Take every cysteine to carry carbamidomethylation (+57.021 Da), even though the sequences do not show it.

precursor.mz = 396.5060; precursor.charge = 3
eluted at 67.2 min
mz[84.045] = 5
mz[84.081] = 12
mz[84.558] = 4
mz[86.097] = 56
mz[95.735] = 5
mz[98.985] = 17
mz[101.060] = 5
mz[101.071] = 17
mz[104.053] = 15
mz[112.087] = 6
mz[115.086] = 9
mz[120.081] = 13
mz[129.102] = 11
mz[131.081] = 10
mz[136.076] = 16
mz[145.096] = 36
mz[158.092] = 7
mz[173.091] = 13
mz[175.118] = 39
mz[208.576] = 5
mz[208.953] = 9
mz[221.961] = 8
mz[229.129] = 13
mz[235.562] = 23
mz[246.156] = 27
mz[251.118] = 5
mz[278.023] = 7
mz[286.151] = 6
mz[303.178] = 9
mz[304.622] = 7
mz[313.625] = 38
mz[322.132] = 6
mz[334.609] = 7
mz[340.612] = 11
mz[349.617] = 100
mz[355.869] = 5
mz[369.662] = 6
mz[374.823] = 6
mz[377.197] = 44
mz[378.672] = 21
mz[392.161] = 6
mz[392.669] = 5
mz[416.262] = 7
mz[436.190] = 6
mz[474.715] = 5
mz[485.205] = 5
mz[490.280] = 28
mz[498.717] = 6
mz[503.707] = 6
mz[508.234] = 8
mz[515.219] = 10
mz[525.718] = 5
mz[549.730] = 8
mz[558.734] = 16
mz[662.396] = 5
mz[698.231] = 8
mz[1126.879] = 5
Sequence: ASSADIDLMAR with a calcium ion in place of two protons (+37.947 Da) (unlocalised) - very likely
Protein's organism: Bacillus atrophaeus; Precursor neutral mass: 1186.496 Da
Matched peaks: 86.097 = Imm-L/I | 104.053 = Imm-M | 112.087 = Imm-R-NH3 | 131.081 = a2 | 158.092 = y1-NH3 | 175.118 = y1 | 229.129 = y2-NH3 | 246.156 = y2 | 322.132 = y5^2 | 369.662 = y6-H2O^2 | 377.197 = y3 | 378.672 = y6^2 | 436.190 = y7^2 | 490.280 = y4 | 515.219 = y9^2 | 549.730 = y10-H2O^2 | 558.734 = y10^2 | 698.231 = b7

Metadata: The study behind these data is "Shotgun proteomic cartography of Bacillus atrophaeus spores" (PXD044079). The specimen is from Bacillus atrophaeus ATCC 9372. Sample details: strain: ATCC 9372; material: spores; extract: SDS-PAGE single band, trypsin digest. Proteins were subjected to digestion with trypsin. The experiment used Q Exactive HF as its mass spectrometer.